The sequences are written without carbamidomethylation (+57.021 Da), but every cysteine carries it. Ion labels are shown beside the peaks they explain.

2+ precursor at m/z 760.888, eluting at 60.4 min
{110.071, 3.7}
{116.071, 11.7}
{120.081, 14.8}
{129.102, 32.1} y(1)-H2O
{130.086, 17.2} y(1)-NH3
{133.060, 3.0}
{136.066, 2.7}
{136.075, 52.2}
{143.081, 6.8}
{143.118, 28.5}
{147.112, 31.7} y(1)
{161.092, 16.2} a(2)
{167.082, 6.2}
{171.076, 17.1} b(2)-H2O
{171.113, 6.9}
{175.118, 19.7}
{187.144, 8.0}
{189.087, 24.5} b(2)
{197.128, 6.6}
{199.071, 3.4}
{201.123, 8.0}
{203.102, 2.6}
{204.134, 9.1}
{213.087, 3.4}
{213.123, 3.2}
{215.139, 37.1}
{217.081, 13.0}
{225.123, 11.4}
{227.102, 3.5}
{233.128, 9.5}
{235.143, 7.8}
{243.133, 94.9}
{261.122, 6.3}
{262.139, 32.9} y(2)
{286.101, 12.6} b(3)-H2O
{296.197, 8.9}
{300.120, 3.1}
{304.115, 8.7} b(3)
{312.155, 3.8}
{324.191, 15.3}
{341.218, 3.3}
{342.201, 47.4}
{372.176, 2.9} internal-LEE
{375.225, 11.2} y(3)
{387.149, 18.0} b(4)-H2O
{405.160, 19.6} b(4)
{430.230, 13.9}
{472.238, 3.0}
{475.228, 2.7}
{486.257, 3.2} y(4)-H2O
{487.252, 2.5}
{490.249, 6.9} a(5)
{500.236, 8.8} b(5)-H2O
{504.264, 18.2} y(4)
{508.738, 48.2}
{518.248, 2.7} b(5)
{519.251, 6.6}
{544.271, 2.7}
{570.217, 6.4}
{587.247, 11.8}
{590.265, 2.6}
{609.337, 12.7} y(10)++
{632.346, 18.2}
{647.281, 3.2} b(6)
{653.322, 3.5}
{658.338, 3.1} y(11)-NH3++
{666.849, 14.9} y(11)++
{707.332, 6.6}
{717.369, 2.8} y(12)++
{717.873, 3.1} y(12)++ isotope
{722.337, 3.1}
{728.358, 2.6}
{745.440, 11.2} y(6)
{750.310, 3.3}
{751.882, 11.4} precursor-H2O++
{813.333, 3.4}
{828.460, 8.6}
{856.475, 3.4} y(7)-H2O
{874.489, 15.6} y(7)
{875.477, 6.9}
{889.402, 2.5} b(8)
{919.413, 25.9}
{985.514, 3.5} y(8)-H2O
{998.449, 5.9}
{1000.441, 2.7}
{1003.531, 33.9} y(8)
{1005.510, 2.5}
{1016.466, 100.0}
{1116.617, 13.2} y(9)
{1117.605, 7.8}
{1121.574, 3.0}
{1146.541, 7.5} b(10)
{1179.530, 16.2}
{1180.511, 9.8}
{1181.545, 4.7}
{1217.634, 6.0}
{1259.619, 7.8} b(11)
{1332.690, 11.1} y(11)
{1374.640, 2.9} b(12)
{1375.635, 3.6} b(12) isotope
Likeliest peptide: STDTLEELKEIDK - almost certain
Mods: none
Chemical formula: C64H109N15O27
Calculated mass: 1519.7617 Da
Explained intensity: 36%
Bonds covered: 12 of 12
Protein match: Ubiquinol-cytochrome c reductase complex assembly factor 2 (UQCC2, Q9BRT2)
Species: Homo sapiens
Neutral mass: 1519.761 Da

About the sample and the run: Sample organism: Homo sapiens. Conditions of this sample: strain: K562; treatment: none (nuclear proteome); extract: nuclear extract, FASP digest; method: label-free, SAX fractionation; fraction: SAX pH 3. The data were collected using HCD fragmentation.